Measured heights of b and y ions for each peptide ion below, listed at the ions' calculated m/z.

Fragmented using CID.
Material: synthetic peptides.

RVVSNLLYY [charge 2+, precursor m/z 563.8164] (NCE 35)
m/z 182.081 (18) (y1)
m/z 335.206 (2) (b6++)
m/z 345.145 (66) (y2)
m/z 355.245 (3) (b3)
m/z 391.748 (11) (b7++)
m/z 442.277 (1) (b4)
m/z 458.229 (6) (y3)
m/z 473.279 (85) (b8++)
m/z 556.320 (2) (b5)
m/z 669.404 (9) (b6)
m/z 772.388 (1) (y6)
m/z 782.488 (100) (b7)
m/z 945.552 (32) (b8)

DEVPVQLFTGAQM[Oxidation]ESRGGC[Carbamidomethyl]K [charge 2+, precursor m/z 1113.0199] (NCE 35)
m/z 421.186 (2) (y4)
m/z 664.320 (8) (y6)
m/z 668.325 (5) (b6)
m/z 781.409 (8) (b7)
m/z 793.362 (5) (y7)
m/z 843.390 (8) (y15++)
m/z 892.925 (2) (y16++)
m/z 928.477 (5) (b8)
m/z 940.398 (12) (y8)
m/z 941.451 (100) (y17++)
m/z 990.985 (18) (y18++)
m/z 1039.967 (5) (b19++)
m/z 1055.506 (25) (y19++)
m/z 1068.456 (8) (y9)
m/z 1139.493 (2) (y10)
m/z 1196.515 (15) (y11)
m/z 1297.562 (18) (y12)
m/z 1444.631 (22) (y13)
m/z 1557.715 (10) (y14)
m/z 1685.773 (2) (y15)
m/z 1881.895 (2) (y17)

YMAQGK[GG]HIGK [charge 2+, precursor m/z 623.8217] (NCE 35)
m/z 204.134 (14) (y2)
m/z 295.111 (32) (b2)
m/z 317.218 (14) (y3)
m/z 366.148 (11) (b3)
m/z 441.251 (5) (y7++)
m/z 454.277 (23) (y4)
m/z 465.716 (2) (b7++)
m/z 476.770 (100) (y8++)
m/z 494.207 (7) (b4)
m/z 522.258 (3) (b8++)
m/z 542.290 (31) (y9++)
m/z 551.228 (6) (b5)
m/z 696.415 (10) (y5)
m/z 753.437 (69) (y6)
m/z 793.366 (14) (b6)
m/z 881.495 (19) (y7)
m/z 930.425 (16) (b7)
m/z 952.532 (60) (y8)
m/z 1043.509 (37) (b8)
m/z 1083.573 (2) (y9)
m/z 1100.531 (9) (b9)

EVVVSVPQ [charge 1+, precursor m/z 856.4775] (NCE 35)
m/z 244.129 (3) (y2)
m/z 328.187 (3) (b3)
m/z 427.255 (6) (b4)
m/z 430.230 (3) (y4)
m/z 514.287 (17) (b5)
m/z 529.298 (2) (y5)
m/z 613.356 (100) (b6)

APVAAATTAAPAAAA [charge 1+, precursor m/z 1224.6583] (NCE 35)
m/z 400.219 (1) (y5)
m/z 410.240 (8) (b5)
m/z 471.256 (2) (y6)
m/z 481.277 (5) (b6)
m/z 582.325 (6) (b7)
m/z 643.341 (4) (y8)
m/z 683.372 (15) (b8)
m/z 744.389 (6) (y9)
m/z 754.409 (37) (b9)
m/z 825.446 (100) (b10)
m/z 886.463 (4) (y11)
m/z 922.499 (7) (b11)
m/z 957.500 (5) (y12)
m/z 993.536 (21) (b12)
m/z 1064.573 (55) (b13)
m/z 1135.611 (71) (b14)

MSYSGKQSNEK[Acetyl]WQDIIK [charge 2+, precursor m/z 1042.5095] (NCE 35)
m/z 373.281 (19) (y3)
m/z 382.143 (4) (b3)
m/z 435.195 (1) (b8++)
m/z 469.175 (11) (b4)
m/z 488.308 (24) (y4)
m/z 526.197 (7) (b5)
m/z 551.301 (2) (y8++)
m/z 608.322 (2) (y9++)
m/z 616.366 (25) (y5)
m/z 641.790 (2) (b11++)
m/z 651.838 (5) (y10++)
m/z 654.292 (20) (b6)
m/z 734.830 (6) (b12++)
m/z 779.915 (19) (y12++)
m/z 782.350 (57) (b7)
m/z 798.859 (9) (b13++)
m/z 802.446 (62) (y6)
m/z 808.426 (37) (y13++)
m/z 851.942 (50) (y14++)
m/z 856.373 (39) (b14++)
m/z 869.382 (20) (b8)
m/z 912.915 (26) (b15++)
m/z 933.473 (58) (y15++)
m/z 969.457 (29) (b16++)
m/z 972.551 (47) (y7)
m/z 976.989 (17) (y16++)
m/z 983.425 (16) (b9)
m/z 1101.594 (23) (y8)
m/z 1112.468 (30) (b10)
m/z 1215.637 (30) (y9)
m/z 1282.573 (39) (b11)
m/z 1302.669 (100) (y10)
m/z 1430.727 (61) (y11)
m/z 1468.653 (25) (b12)
m/z 1558.822 (7) (y12)
m/z 1596.711 (13) (b13)
m/z 1615.844 (17) (y13)
m/z 1702.876 (3) (y14)
m/z 1711.738 (30) (b14)
m/z 1824.822 (13) (b15)
m/z 1937.906 (3) (b16)

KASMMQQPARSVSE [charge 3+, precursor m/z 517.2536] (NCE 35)
m/z 148.060 (4) (y1)
m/z 200.139 (1) (b2)
m/z 235.092 (21) (y2)
m/z 287.171 (2) (b3)
m/z 339.159 (22) (b6++)
m/z 373.196 (43) (y7++)
m/z 403.188 (78) (b7++)
m/z 418.212 (8) (b4)
m/z 421.193 (4) (y4)
m/z 437.225 (7) (y8++)
m/z 451.715 (2) (b8++)
m/z 487.233 (2) (b9++)
m/z 501.254 (5) (y9++)
m/z 549.252 (18) (b5)
m/z 565.284 (6) (b10++)
m/z 566.774 (7) (y10++)
m/z 577.294 (4) (y5)
m/z 608.800 (3) (b11++)
m/z 648.331 (3) (y6)
m/z 658.334 (100) (b12++)
m/z 675.811 (2) (y12++)
m/z 677.311 (20) (b6)
m/z 701.850 (95) (b13++)
m/z 711.329 (6) (y13++)
m/z 745.384 (96) (y7)
m/z 805.370 (20) (b7)
m/z 873.442 (4) (y8)

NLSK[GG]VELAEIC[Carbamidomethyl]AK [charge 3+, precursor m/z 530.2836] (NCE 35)
m/z 218.150 (1) (y2)
m/z 228.134 (16) (b2)
m/z 315.166 (2) (b3)
m/z 346.176 (6) (y6++)
m/z 378.181 (8) (y3)
m/z 393.211 (4) (b6++)
m/z 402.718 (10) (y7++)
m/z 449.753 (9) (b7++)
m/z 467.239 (3) (y8++)
m/z 485.272 (22) (b8++)
m/z 491.265 (18) (y4)
m/z 516.773 (4) (y9++)
m/z 549.793 (5) (b9++)
m/z 557.304 (2) (b4)
m/z 606.335 (5) (b10++)
m/z 620.307 (32) (y5)
m/z 637.842 (8) (y10++)
m/z 656.373 (5) (b5)
m/z 681.358 (100) (y11++)
m/z 686.350 (2) (b11++)
m/z 691.344 (22) (y6)
m/z 721.869 (6) (b12++)
m/z 737.900 (5) (y12++)
m/z 785.415 (6) (b6)
m/z 804.428 (7) (y7)
m/z 898.499 (2) (b7)
m/z 933.471 (1) (y8)
m/z 969.536 (1) (b8)

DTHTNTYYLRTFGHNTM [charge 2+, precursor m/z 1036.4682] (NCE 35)
m/z 354.141 (4) (b3)
m/z 365.149 (2) (y3)
m/z 455.188 (9) (b4)
m/z 498.707 (1) (b8++)
m/z 502.208 (7) (y4)
m/z 538.769 (1) (y9++)
m/z 559.229 (12) (y5)
m/z 569.231 (4) (b5)
m/z 620.301 (1) (y10++)
m/z 670.279 (3) (b6)
m/z 701.832 (2) (y11++)
m/z 706.298 (9) (y6)
m/z 757.357 (3) (b12++)
m/z 785.868 (1) (b13++)
m/z 807.345 (13) (y7)
m/z 809.378 (3) (y13++)
m/z 833.342 (16) (b7)
m/z 854.397 (40) (b14++)
m/z 859.901 (17) (y14++)
m/z 911.419 (56) (b15++)
m/z 928.431 (52) (y15++)
m/z 961.943 (61) (b16++)
m/z 963.447 (43) (y8)
m/z 978.955 (100) (y16++)
m/z 996.406 (27) (b8)
m/z 1076.531 (27) (y9)
m/z 1109.490 (18) (b9)
m/z 1239.594 (34) (y10)
m/z 1265.591 (22) (b10)
m/z 1366.639 (11) (b11)
m/z 1402.657 (29) (y11)
m/z 1503.705 (14) (y12)
m/z 1513.707 (26) (b12)
m/z 1570.729 (16) (b13)
m/z 1617.748 (16) (y13)
m/z 1707.787 (3) (b14)
m/z 1718.796 (16) (y14)

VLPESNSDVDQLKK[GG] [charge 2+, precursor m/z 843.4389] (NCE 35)
m/z 261.156 (1) (y1)
m/z 389.251 (3) (y2)
m/z 502.335 (1) (y3)
m/z 630.393 (5) (y4)
m/z 737.363 (100) (y12++)
m/z 745.420 (4) (y5)
m/z 793.905 (1) (y13++)
m/z 959.516 (1) (y7)
m/z 1046.548 (2) (y8)
m/z 1056.484 (2) (b10)
m/z 1160.591 (1) (y9)
m/z 1247.623 (3) (y10)
m/z 1297.627 (1) (b12)
m/z 1425.722 (2) (b13)
m/z 1473.718 (2) (y12)

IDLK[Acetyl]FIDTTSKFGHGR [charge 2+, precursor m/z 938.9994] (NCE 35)
m/z 342.202 (2) (b3)
m/z 369.199 (3) (y3)
m/z 426.221 (12) (y4)
m/z 494.771 (1) (b8++)
m/z 495.759 (2) (y9++)
m/z 512.308 (6) (b4)
m/z 545.295 (1) (b9++)
m/z 553.273 (1) (y10++)
m/z 573.289 (19) (y5)
m/z 609.815 (1) (y11++)
m/z 659.376 (14) (b5)
m/z 683.349 (8) (y12++)
m/z 701.384 (9) (y6)
m/z 754.903 (2) (b13++)
m/z 768.402 (17) (y13++)
m/z 772.460 (6) (b6)
m/z 788.416 (14) (y7)
m/z 823.433 (1) (b14++)
m/z 824.944 (100) (y14++)
m/z 851.944 (4) (b15++)
m/z 882.457 (10) (y15++)
m/z 887.487 (12) (b7)
m/z 889.464 (14) (y8)
m/z 988.535 (2) (b8)
m/z 990.512 (51) (y9)
m/z 1089.583 (3) (b9)
m/z 1105.538 (43) (y10)
m/z 1218.623 (28) (y11)
m/z 1304.710 (2) (b11)
m/z 1365.691 (27) (y12)
m/z 1451.778 (5) (b12)
m/z 1508.800 (2) (b13)
m/z 1535.797 (2) (y13)
m/z 1645.858 (3) (b14)
m/z 1702.880 (2) (b15)